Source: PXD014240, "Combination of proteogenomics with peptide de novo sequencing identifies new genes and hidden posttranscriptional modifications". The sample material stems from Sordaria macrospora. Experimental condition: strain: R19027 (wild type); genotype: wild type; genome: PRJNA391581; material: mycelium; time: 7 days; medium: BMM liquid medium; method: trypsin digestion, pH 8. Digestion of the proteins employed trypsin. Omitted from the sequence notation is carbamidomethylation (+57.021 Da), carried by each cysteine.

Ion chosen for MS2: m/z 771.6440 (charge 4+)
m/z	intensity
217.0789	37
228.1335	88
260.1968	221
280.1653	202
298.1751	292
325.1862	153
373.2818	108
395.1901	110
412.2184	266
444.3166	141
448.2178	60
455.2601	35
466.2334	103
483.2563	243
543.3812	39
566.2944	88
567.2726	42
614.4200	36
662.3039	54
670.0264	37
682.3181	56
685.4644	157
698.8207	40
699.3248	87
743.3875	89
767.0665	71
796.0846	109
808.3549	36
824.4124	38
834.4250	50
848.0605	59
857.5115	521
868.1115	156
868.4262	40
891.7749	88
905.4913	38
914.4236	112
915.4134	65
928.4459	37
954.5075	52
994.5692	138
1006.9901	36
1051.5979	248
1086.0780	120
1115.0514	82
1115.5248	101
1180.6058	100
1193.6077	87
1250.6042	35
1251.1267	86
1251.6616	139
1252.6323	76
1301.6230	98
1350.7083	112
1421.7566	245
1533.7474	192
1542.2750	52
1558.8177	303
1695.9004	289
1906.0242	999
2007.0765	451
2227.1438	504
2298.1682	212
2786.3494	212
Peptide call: SPLNATDSAGYTPLHHAVAEGHGDAAVALLK
Confidence in the match: 99%
Modifications: none | Elemental formula: C135H211N39O44 | Calculated mass: 3082.5472 Da | Mass error: -0.1 ppm | Backbone bonds with an ion: 22 of 30 | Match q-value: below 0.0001 | Organism: Sordaria macrospora | Neutral mass: 3082.547 Da | Order not fixed by the main ion series: S1-L3, T6-D7, P13-L14, A17-V18, A19-E20, G23-D24, L30-K31
Matched peaks: y19 (1906.0242); y9 (857.5115); y22 (2227.1438); y20 (2007.0765); y16 (1558.8177); b3 (298.1751); y17 (1695.9004); b4 (412.2184); y11 (1051.5979); y15 (1421.7566); b5 (483.2563); y2 (260.1968); y28 (2786.3494); y23 (2298.1682); b3-H2O (280.1653); y7 (685.4644); internal PLN (325.1862); y4 (444.3166); y13 (1251.6616); y10 (994.5692); b10 (914.4236); b4-NH3 (395.1901); y3 (373.2818); b5-NH3 (466.2334); b6-H2O (566.2944); internal LN (228.1335); b7 (699.3248); prec²⁺ (1542.2750); b6-NH3 (567.2726); y5 (543.3812); y6 (614.4200); a5 (455.2601)